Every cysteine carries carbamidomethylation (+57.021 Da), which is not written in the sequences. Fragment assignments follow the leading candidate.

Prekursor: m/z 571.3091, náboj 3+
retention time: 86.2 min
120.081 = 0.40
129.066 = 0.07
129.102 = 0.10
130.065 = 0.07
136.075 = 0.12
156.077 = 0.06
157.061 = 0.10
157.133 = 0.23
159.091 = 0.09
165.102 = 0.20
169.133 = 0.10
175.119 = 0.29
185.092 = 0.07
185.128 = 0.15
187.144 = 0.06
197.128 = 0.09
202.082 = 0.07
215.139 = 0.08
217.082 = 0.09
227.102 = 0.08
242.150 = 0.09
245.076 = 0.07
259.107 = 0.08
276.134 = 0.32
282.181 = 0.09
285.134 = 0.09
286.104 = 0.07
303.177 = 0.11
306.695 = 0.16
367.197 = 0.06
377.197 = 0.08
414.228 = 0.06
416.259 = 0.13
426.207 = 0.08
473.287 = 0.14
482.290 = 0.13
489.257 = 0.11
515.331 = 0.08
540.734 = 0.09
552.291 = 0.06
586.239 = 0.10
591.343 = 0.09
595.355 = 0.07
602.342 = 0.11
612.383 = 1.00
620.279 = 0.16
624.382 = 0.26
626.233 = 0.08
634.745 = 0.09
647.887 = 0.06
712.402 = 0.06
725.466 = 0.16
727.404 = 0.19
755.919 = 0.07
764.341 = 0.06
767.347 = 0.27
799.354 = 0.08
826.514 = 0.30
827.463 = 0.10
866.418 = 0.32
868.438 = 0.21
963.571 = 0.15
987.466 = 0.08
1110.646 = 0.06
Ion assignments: {"y5": 612.383, "Imm-F": 120.081, "y7": 826.514, "y1": 175.119, "int. IA-CO": 157.133, "y6": 725.466, "y5 2+": 306.695, "int. IA": 185.128, "y8": 963.571, "y8-H2O 2+": 473.287, "y8 2+": 482.290, "y3": 416.259, "y2": 303.177, "int. PV-CO": 169.133, "int. PV": 197.128, "int. FH": 285.134, "int. IQ": 242.150, "int. SE": 217.082, "y10 2+": 591.343, "int. TI": 215.139, "y4": 515.331, "y13 2+": 755.919, "b3": 202.082, "y5-NH3": 595.355, "int. TI-CO": 187.144, "y11 2+": 647.887, "y9": 1110.646, "y12 2+": 712.402}
Putative peptide: GGSSEIAFHTIPVIQR (very high, 99%)
Modified residues: none; Calculated monoisotopic mass: 1710.9053 Da; Bonds covered: 13 of 15; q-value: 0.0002; From protein: All-trans-retinol 13,14-reductase (RETSAT, Q6NUM9); Organism: Homo sapiens; Order taken from the database: G1-S3

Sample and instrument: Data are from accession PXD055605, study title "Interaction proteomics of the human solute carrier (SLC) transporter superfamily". Species of origin: Homo sapiens. Conditions of this sample: strain: HEK 293 Jump In T-REx; material: cells; genotype: overexpression of strep-HA-tagged SLC15A3; treatment: doxycycline induction; dose: 1 µg/mL doxycycline; time: 24 h induction; medium: high-glucose DMEM with 10% FBS; extract: StrepTactin affinity purification. The protease used was trypsin. Data were collected with HCD fragmentation on Q Exactive.